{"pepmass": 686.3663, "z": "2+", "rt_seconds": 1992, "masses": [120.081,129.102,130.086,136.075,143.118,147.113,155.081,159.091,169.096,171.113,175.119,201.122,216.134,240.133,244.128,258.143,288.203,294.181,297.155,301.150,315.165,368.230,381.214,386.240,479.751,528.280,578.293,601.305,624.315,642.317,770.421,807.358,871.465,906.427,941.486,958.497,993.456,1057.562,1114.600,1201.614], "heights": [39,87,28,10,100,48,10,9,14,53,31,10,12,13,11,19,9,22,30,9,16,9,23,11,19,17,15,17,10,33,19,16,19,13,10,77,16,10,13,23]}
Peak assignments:
a2: 143.118
y1-H2O: 129.102
y8: 958.497
b2: 171.113
y1: 147.113
imm. F: 120.081
y5: 642.317
b4-H2O: 297.155
y1-NH3: 130.086
y3: 381.214
y11: 1201.614
y2: 294.181
y6: 770.421
b3: 258.143
y8²⁺: 479.751
y7: 871.465
y4: 528.280
y11²⁺: 601.305
b4: 315.165
y10: 1114.600
b3-H2O: 240.133
internal SGV: 244.128
internal LS: 201.122
y9: 1057.562
y8-NH3: 941.486
y5-H2O: 624.315
Top hit: GLSGVSTKNFSFK
Conf.: 99%
Alternative assignments: -
Elemental formula: C62H98N16O19; Theoretical neutral mass: 1370.7194 Da; Precursor error: -1.0 ppm; Explained intensity: 81%; Backbone bonds with an ion: 11 of 12

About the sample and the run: The sample: run type: standard. The technique used to fragment the peptides was HCD. These are synthetic peptides, not a digest.